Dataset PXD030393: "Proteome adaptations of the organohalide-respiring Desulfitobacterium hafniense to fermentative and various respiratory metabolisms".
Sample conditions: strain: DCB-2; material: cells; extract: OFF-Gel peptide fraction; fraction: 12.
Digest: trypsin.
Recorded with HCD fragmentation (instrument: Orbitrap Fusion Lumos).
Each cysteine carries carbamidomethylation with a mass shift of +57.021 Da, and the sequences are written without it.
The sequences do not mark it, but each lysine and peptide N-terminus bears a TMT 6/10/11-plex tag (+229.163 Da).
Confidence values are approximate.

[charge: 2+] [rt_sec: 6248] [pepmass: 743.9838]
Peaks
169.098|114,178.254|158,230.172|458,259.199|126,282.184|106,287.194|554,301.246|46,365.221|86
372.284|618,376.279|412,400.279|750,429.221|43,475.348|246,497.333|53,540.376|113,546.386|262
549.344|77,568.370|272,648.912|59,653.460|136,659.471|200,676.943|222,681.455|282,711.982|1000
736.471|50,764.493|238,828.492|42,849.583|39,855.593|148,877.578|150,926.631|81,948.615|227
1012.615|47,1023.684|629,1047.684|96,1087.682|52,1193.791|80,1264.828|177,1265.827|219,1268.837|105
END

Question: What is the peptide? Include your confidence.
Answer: GLPALM(ox)LAVK
ID confidence: 99%
Alternative assignments: n/a

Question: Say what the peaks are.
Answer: 711.98 (precursor-CH4SO++) | 400.28 (b(2)+) | 1023.68 (y(8)-CH4SO+) | 372.28 (a(2)+) | 287.19 (b(1)+) | 230.17 (tag ion) | 376.28 (y(1)+) | 681.46 (b(5)+) | 568.37 (b(4)+) | 546.39 (y(3)+) | 475.35 (y(2)+) | 764.49 (b(6)-CH4SO+) | 948.62 (b(8)-CH4SO+) | 659.47 (y(4)+) | 877.58 (b(7)-CH4SO+) | 855.59 (y(6)-CH4SO+) | 653.46 (a(5)+) | 259.20 (a(1)+) | 169.10 (int(PA)) | 540.38 (a(4)+) | 282.18 (int(LPA)) | 1047.68 (b(9)-CH4SO+) | 926.63 (y(7)-CH4SO+) | 497.33 (b(3)+) | 1087.68 (y(8)+) | 1012.62 (b(8)+) | 429.22 (int(PALM(ox))) | 828.49 (b(6)+)

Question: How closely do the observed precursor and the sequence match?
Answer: Calc. m/z 743.9752, error +11.6 ppm.

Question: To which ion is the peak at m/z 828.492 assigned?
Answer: m/z 828.492 corresponds to b(6)+, i.e. the first 6 residues (GLPALM), charge 1+.

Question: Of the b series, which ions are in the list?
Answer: b1, b2, b3, b4, b5, b6 and b8.